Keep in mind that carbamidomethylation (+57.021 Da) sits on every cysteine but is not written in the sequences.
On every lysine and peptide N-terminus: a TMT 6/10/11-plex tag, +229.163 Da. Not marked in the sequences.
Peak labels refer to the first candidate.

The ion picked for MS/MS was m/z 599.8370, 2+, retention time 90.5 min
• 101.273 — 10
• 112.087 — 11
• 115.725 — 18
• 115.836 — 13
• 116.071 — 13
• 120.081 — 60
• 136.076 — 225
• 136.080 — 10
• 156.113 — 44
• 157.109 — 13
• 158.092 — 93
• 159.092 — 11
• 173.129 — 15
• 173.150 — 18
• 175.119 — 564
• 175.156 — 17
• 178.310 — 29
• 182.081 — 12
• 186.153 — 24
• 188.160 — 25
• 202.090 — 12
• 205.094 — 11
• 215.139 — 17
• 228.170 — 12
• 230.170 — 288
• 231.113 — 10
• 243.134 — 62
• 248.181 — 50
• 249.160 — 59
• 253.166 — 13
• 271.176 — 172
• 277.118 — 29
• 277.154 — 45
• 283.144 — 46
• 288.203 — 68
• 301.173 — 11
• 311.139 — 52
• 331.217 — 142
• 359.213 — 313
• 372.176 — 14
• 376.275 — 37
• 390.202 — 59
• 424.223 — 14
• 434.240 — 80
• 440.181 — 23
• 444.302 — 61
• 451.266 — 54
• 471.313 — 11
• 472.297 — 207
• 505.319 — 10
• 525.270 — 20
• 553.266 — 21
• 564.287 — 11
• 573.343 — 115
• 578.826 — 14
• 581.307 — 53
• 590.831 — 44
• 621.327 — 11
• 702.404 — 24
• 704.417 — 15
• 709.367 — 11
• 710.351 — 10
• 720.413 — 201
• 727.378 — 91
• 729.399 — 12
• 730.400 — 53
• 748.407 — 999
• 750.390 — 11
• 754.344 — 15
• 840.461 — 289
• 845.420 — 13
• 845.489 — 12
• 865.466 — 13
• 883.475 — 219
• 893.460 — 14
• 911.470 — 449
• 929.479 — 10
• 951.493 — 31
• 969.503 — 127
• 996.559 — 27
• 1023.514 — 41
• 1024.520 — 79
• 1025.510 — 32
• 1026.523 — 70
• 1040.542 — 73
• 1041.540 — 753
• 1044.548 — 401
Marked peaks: 175.119: y1, 288.203: y2, 451.266: y3, 727.378: y5, 840.461: y6, 359.213: b1, 472.297: b2, 748.407: b4, 911.470: b5, 157.109: y1-H2O, 158.092: y1-NH3, 271.176: y2-NH3, 434.240: y3-NH3, 581.307: y4-NH3, 709.367: y5-H2O, 710.351: y5-NH3, 730.400: b4-H2O, 893.460: b5-H2O, 331.217: a1, 444.302: a2, 573.343: a3, 720.413: a4, 883.475: a5, 590.831: parent-H2O^2+, 215.139: int. LE-CO, 243.134: int. LE, 249.160: int. YL-CO, 277.118: int. EF, 277.154: int. YL, 283.144: int. FY-CO, 311.139: int. FY, 390.202: int. LEF, 424.223: int. FYL, 440.181: int. EFY, 553.266: int. LEFY, 112.087: R-NH3 immonium, 120.081: F immonium, 136.076: Y immonium, 230.170: cleaved tag
Possible peptides:
- ELEFYLR (probable, 85%)
- other (outside chance, 15%)
Elemental formula: C54[13C]4H88N11[15N]O15 | Theoretical neutral mass: 1197.6597 Da | Precursor error: -0.2 ppm | Explained intensity: 70% | Bonds covered: 5 of 6 | Protein match: Small ribosomal subunit protein eS8 (Rps8, P62242) | Position in protein: 194-200 | Organism: Mus musculus | Precursor neutral mass: 1197.659 Da | Order not shown by the fragments: E3-F4

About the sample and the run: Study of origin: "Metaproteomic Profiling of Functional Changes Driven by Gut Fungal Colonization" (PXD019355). Biological source: Mus musculus. Experimental condition: material: jejunal tissue. Proteolysis: trypsin. Acquisition details: instrument Orbitrap Fusion Lumos, fragmentation HCD.